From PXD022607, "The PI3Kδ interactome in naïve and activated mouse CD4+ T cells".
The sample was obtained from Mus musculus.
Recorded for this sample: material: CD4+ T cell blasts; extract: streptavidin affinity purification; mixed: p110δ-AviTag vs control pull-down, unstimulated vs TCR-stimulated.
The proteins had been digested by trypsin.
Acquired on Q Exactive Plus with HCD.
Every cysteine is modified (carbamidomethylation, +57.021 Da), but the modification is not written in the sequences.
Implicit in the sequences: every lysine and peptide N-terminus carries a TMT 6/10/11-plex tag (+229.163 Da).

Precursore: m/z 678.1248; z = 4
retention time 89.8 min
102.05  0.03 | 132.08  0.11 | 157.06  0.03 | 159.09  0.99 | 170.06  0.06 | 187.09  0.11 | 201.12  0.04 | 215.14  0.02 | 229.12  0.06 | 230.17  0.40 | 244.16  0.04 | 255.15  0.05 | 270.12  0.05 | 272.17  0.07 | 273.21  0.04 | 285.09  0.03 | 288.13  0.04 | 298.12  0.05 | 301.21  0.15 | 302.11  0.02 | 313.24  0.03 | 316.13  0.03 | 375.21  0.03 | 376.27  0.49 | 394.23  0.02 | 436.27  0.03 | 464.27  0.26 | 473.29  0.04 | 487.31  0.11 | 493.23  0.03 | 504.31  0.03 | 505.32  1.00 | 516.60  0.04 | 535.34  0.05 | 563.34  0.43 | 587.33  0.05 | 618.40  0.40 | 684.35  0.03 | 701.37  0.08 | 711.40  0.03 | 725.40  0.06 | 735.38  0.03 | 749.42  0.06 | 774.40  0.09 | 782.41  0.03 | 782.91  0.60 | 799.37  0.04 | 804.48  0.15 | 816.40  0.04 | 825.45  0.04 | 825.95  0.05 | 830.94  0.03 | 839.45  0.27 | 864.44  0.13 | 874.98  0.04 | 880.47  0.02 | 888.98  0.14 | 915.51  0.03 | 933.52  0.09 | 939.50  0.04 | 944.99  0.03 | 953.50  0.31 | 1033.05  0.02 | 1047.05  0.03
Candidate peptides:
#1 AYVWDNNKDLVEWLEK [0.99]
Mods: only the fixed ones
Error: -3.0 ppm
Matched intensity: 86%
Bond coverage: 13 of 15
Organism: Mus musculus
Precursor neutral mass: 2708.470 Da
Residues the ladder does not order: N6-K8
Interpreted peaks: 505.32 [y_2+] | 159.09 [immonium W] | 782.91 [b_9++] | 376.27 [y_1+] | 563.34 [b_3+] | 618.40 [y_3+] | 230.17 [intact tag] | 953.50 [b_12++] | 839.45 [b_10++] | 464.27 [b_2+] | 301.21 [b_1+] | 804.48 [y_4+] | 888.98 [b_11++] | 864.44 [b_5+] | 487.31 [y_2-H2O+] | 933.52 [y_5+] | 774.40 [b_9-NH3++] | 701.37 [int. DNNK] | 749.42 [b_4+] | 229.12 [int. DL] | 725.40 [b_8++] | 587.33 [int. NKD] | 298.12 [int. EW-H2O] | 535.34 [a_3+] | 273.21 [a_1+] | 244.16 [y_2-H2O++] | 288.13 [int. EW-CO] | 473.29 [int. KD] | 201.12 [int. DL-CO] | 944.99 [b_12-NH3++] | 102.05 [immonium E] | 316.13 [int. EW] | 436.27 [a_2+] | 830.94 [b_10-NH3++] | 915.51 [y_5-H2O+] | 880.47 [b_11-NH3++] | 302.11 [int. WD] | 394.23 [y_4-NH3++]